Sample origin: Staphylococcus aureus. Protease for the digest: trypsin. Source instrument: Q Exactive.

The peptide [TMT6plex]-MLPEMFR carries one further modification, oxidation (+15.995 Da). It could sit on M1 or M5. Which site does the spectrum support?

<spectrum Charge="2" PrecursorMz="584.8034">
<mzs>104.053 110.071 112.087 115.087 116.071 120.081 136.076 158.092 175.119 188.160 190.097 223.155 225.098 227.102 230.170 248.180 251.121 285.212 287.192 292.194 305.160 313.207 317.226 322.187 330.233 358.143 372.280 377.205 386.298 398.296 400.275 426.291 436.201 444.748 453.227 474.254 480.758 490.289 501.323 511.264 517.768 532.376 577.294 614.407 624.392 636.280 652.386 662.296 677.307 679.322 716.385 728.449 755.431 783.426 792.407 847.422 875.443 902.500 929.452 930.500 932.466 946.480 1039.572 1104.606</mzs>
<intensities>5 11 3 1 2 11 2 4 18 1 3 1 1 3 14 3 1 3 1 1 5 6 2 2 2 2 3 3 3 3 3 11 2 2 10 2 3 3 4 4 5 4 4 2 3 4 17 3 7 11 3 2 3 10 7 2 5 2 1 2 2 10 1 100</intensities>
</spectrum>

The site turns out to be M1: [TMT6plex]-M[Oxidation]LPEMFR. The signal assigned to y3 at 453.227, y5 at 679.322 and y6 at 792.407 is compatible with M1 and not with M5.

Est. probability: 0.99
Annotated peaks: 175.119 y1, 652.386 b4-CH4SO, 230.170 cleaved tag, 120.081 immonium F, 679.322 y5, 426.291 b2-CH4SO, 783.426 b5-CH4SO, 453.227 y3, 792.407 y6, 305.160 y2-NH3, 104.053 immonium M, 158.092 y1-NH3, 716.385 b4, 377.205 b1, 662.296 y5-NH3, 490.289 b2, 112.087 immonium R-NH3, 930.500 b6-CH4SO, 436.201 y3-NH3, 847.422 b5, 322.187 y2, 358.143 internal PEM